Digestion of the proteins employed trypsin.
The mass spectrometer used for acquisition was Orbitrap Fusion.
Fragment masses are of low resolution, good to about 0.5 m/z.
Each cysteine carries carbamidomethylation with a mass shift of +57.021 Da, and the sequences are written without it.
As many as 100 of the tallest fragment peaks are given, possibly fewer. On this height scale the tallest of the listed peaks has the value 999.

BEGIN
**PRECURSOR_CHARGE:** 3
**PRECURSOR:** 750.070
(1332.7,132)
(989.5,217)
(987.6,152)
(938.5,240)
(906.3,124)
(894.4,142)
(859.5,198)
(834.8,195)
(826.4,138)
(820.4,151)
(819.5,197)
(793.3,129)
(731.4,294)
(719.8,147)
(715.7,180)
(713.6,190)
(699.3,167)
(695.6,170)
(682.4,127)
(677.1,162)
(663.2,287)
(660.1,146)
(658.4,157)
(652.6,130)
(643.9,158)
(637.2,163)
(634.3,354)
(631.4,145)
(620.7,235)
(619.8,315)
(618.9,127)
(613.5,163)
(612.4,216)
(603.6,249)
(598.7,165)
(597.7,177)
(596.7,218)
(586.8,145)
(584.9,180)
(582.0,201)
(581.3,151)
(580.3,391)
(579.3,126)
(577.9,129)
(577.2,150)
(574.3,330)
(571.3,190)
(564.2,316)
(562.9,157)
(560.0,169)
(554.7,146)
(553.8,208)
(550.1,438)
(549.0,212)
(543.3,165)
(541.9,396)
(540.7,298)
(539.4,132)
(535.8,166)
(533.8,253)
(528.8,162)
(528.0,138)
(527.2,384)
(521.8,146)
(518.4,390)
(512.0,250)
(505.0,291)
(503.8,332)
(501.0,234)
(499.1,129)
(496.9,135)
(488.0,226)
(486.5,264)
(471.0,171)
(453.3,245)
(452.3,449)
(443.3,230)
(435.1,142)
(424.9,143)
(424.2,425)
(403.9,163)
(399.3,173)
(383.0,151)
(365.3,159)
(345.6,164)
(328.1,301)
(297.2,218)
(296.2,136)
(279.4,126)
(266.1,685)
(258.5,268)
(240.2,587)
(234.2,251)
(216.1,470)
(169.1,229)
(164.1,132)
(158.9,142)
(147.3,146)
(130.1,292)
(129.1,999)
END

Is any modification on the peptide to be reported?
The answer is no.

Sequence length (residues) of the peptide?
Residues: 22.

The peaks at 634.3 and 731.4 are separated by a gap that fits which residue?
The distance between the peaks is 97.1, which fits the residue mass of proline (P), 97.1.

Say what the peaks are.
129.1: b2, 216.1: b3, 452.3: b5, 424.2: a5, 580.3: b6, 634.3: y6, 731.4: y7, 234.2: y2, 297.2: b4-H2O, 859.5: y8, 819.5: b9, 715.7: y13++, 987.6: y9, 581.3: b6 iso1, 631.4: b13++, 1332.7: y12

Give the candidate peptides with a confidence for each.
AGSVHKPAAPSEEKKPETAVSK (firm)